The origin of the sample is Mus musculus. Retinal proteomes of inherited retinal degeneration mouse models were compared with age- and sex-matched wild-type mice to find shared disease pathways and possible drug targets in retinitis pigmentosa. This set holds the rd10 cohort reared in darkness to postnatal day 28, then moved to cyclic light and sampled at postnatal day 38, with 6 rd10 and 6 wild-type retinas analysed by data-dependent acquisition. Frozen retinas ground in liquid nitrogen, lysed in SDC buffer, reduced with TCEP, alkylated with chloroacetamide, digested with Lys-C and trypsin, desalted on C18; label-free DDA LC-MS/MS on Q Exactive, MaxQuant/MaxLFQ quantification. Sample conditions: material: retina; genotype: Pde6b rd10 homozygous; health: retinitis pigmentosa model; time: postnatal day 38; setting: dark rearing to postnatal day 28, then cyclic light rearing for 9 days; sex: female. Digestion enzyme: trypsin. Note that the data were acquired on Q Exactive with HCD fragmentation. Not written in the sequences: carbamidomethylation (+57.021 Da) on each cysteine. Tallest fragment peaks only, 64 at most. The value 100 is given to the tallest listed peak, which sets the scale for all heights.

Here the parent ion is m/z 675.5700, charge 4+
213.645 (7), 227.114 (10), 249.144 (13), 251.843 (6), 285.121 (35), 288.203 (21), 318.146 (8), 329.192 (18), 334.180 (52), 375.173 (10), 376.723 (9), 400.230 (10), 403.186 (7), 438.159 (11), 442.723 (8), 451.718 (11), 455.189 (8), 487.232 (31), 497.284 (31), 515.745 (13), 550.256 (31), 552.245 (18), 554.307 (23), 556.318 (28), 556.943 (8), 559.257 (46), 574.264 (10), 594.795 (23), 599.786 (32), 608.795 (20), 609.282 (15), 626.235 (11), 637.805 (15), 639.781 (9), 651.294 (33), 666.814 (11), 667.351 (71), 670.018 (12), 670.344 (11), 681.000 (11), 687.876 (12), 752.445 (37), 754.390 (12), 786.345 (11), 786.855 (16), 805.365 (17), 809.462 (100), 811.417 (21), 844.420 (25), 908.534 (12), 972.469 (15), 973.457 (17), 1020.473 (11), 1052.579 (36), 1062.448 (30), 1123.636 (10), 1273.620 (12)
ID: GFP[+15.9949]GNP[+15.9949]GPP[+15.9949]GSP[+15.9949]GAAGHQGAIGSP[+15.9949]GPAGPR
Estimated probability: 35%
Measured neutral mass: 2698.251 Da
Peaks accounted for:
ion	m/z
y5++	249.144
internal P[+15.9949]GN	285.121
b3	318.146
y3	329.192
y7++	334.180
b4	375.173
y4	400.230
internal P[+15.9949]GNP[+15.9949]G	455.189
y5	497.284
internal P[+15.9949]GNP[+15.9949]GP	552.245
y6	554.307
y7	667.351
y23+++	681.000
y8	754.390
y9	811.417
y22++	972.469
b22++	973.457